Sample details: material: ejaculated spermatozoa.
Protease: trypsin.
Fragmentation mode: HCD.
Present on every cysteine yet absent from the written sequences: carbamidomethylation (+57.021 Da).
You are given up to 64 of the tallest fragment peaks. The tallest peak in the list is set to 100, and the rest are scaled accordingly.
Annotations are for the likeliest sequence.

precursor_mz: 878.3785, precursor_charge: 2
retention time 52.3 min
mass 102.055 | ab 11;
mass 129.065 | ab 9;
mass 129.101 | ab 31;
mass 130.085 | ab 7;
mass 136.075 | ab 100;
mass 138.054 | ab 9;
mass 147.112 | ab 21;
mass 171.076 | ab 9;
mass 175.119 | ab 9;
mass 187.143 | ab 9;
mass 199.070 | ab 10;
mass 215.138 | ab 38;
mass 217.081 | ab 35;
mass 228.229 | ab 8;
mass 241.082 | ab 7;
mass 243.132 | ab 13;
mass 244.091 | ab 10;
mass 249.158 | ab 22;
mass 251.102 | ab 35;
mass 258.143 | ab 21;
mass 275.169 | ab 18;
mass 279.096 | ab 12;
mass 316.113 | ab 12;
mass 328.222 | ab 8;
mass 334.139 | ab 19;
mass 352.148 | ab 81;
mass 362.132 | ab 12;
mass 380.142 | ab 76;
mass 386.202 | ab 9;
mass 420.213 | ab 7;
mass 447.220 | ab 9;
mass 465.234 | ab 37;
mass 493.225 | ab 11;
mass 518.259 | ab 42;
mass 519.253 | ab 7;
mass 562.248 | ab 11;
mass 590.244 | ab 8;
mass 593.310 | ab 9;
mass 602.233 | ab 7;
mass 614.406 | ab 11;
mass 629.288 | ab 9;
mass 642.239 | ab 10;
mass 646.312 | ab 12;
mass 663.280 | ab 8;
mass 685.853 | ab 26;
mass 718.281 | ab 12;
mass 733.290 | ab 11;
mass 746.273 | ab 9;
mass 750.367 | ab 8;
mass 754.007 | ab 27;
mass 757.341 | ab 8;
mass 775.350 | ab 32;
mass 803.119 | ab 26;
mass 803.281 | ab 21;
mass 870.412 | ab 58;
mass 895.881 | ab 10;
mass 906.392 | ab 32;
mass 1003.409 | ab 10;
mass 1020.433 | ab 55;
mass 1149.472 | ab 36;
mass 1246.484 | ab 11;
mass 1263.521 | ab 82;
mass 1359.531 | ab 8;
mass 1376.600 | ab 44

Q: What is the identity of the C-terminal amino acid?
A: K = lysine.

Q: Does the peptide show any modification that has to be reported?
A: Yes, this peptide carries deamidation on N2.

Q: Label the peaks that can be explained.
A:
  147.112 y1
  275.169 y2
  518.259 y4
  646.312 y5
  775.350 y6
  906.392 y7
  1020.433 y8
  1149.472 y9
  1263.521 y10
  1376.600 y11
  217.081 b2
  380.142 b3
  493.225 b4
  129.101 y1-H2O
  130.085 y1-NH3
  258.143 y2-NH3
  386.202 y3-H2O
  629.288 y5-NH3
  757.341 y6-H2O
  1003.409 y8-NH3
  1246.484 y10-NH3
  199.070 b2-H2O
  362.132 b3-H2O
  590.244 b5-NH3
  352.148 a3
  465.234 a4
  244.091 int(NE)
  251.102 int(N(+0.98)Y-CO)
  279.096 int(N(+0.98)Y)
  102.055 E immonium
  136.075 Y immonium

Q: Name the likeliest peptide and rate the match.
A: TN(+0.98)YINENMEQNEQK - secure